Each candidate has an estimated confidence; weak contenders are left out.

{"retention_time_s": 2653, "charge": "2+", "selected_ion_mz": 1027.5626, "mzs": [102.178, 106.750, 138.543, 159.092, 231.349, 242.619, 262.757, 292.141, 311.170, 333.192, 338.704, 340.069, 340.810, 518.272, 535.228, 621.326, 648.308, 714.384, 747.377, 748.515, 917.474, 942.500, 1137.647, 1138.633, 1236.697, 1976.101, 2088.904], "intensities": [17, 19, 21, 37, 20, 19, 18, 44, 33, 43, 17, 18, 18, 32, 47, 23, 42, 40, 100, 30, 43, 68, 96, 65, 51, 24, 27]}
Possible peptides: {"VAPGHNEIVPLVNPVNAWK": "fairly high"}
Modifications: none; Calculated mass: 2053.1109 Da; Matched intensity: 48%; Bonds covered: 6 of 18; Measured neutral mass: 2053.111 Da; Stretches of unproven order: V1-A2, P3-I8, P10-N13, P14-V15, N16-A17, W18-K19
Fragment ions:
1137.647 y10
942.500 y17^2+
1236.697 y11
917.474 b9
333.192 y2
648.308 internal PGHNEI
714.384 y6
159.092 imm W
311.170 internal VNP
518.272 y4

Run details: enzyme=trypsin. Note that the data were acquired on Q Exactive HF with HCD fragmentation.